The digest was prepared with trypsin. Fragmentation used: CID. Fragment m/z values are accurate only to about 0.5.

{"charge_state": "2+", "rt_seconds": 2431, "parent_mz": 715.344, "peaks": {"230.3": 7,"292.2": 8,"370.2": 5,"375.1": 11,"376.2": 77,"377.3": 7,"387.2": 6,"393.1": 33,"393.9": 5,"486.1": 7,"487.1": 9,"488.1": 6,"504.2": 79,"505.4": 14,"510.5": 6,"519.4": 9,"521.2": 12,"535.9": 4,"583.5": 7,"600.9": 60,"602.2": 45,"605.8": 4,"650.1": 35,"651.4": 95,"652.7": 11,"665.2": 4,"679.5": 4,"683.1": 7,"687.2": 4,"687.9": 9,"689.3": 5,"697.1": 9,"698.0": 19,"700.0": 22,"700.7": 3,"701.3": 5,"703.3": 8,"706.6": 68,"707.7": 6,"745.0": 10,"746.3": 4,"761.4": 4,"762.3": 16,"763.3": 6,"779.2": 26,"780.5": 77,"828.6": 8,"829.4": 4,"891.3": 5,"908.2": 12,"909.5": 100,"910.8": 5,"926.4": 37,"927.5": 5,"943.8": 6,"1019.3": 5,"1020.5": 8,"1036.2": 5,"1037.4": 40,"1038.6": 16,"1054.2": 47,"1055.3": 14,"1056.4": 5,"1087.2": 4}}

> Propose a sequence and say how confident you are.
NDYQEEFQK[+229.1629] [almost certain]

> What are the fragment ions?
909.5  y5
651.4  y3
504.2  y2
780.5  y4
376.2  y1
706.6  precursor-H2O²⁺
600.9  y7²⁺
1054.2  b8
1037.4  y6
926.4  b7
650.1  b5
393.1  b3
779.2  b6
762.3  b6-NH3
505.4  y2 M+1
1055.3  b8 M+1
521.2  b4
908.2  b7-H2O
375.1  b3-H2O
519.4  y6²⁺
1020.5  y6-NH3
377.3  y1 M+1
927.5  b7 M+1
393.9  b3 M+1

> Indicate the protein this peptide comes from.
Aminopeptidase B (Rnpep, Q8VCT3, Mus musculus), residues 582 to 590.

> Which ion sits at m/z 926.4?
The peak at m/z 926.4 is b7: the first 7 residues (NDYQEEF), charge 1+.

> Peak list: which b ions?
b3, b4, b5, b6, b7 and b8.